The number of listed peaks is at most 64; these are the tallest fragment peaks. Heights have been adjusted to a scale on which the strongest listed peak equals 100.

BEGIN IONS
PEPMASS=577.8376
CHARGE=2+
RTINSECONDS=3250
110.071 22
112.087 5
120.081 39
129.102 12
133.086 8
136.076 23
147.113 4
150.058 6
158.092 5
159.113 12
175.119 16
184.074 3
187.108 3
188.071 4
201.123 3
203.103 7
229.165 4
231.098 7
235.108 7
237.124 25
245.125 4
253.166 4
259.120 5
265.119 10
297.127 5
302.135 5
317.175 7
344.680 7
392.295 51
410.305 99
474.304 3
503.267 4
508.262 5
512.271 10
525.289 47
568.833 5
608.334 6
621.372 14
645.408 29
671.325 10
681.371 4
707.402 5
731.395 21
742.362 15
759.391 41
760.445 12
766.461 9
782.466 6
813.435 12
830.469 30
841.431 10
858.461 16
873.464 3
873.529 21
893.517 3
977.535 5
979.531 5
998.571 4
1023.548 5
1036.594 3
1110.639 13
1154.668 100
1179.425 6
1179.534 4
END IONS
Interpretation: TYLRFIVSR (confident)
Monoisotopic mass: 1153.6608 Da; Intensity explained: 32%; Protein match: Zinc finger MYND domain-containing protein 11 (ZMYND11, Q15326); Protein positions: 160-168; Species: Homo sapiens; Stretches of unproven order: T1-Y2, L3-R4, I6-V7
Labelled peaks: 1154.668 (parent); 120.081 (imm. F); 237.124 (a2); 136.076 (imm. Y); 873.529 (y7-NH3); 175.119 (y1); 621.372 (y5); 760.445 (y6-NH3); 265.119 (b2); 568.833 (parent-H2O++); 112.087 (imm. R-NH3); 158.092 (y1-NH3); 681.371 (b5); 245.125 (y2-NH3); 893.517 (b7); 1036.594 (y8-NH3); 474.304 (y4)

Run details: Source species: Homo sapiens. Conditions of this sample: material: lung tumor tissue; clinical group: non-small cell lung carcinoma; extract: MHC class I immunoprecipitation (W6/32), eluted peptides. Note that the peptides were measured with no protease digestion. The mass spectrometer used for acquisition was orbitrap.